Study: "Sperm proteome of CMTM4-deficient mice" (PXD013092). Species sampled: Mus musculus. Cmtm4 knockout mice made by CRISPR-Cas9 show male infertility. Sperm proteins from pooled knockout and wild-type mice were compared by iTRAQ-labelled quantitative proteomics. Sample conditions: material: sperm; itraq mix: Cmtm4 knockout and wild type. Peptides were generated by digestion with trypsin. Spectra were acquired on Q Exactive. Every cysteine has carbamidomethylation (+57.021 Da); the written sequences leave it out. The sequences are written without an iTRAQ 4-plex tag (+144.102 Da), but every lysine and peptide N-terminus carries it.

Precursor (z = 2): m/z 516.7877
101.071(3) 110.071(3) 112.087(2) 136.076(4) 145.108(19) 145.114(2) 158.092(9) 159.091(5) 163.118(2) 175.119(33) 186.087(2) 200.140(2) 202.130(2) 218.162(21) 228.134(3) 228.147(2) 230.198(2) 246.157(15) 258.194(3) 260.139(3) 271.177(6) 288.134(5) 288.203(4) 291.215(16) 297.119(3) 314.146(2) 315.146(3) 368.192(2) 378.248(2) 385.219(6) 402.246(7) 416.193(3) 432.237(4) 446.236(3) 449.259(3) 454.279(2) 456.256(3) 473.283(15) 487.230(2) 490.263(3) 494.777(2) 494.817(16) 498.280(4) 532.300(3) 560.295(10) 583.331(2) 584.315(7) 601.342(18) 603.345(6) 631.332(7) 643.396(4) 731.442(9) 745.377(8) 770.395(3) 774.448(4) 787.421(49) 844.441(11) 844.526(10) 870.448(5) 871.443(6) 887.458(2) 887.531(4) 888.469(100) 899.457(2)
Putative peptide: TWQANLR - 0.99
Mods: only the fixed ones
Chemical formula: C43[13C]3H73N14[15N]O12
Theoretical neutral mass: 1031.5634 Da
Matched intensity: 51%
Bonds covered: 6 of 6
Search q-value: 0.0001
Source protein: Eukaryotic translation initiation factor 4E (Eif4e, P63073)
Position in protein: 55-61
Organism: Mus musculus
Precursor neutral mass: 1031.561 Da
What each peak is: 787.421: y6, 175.119: y1, 218.162: a1, 145.108: tag ion, 601.342: y5, 473.283: y4, 246.157: b1, 560.295: b3, 158.092: y1-NH3, 745.377: b5, 631.332: b4, 584.315: y5-NH3, 402.246: y3, 271.177: y2-NH3, 385.219: y3-NH3, 159.091: immonium W, 288.203: y2, 432.237: b2, 315.146: internal WQ, 456.256: y4-NH3, 770.395: y6-NH3, 532.300: a3, 101.071: immonium Q, 228.134: internal NL, 186.087: internal AN, 314.146: internal QAN, 200.140: internal NL-CO, 112.087: immonium R-NH3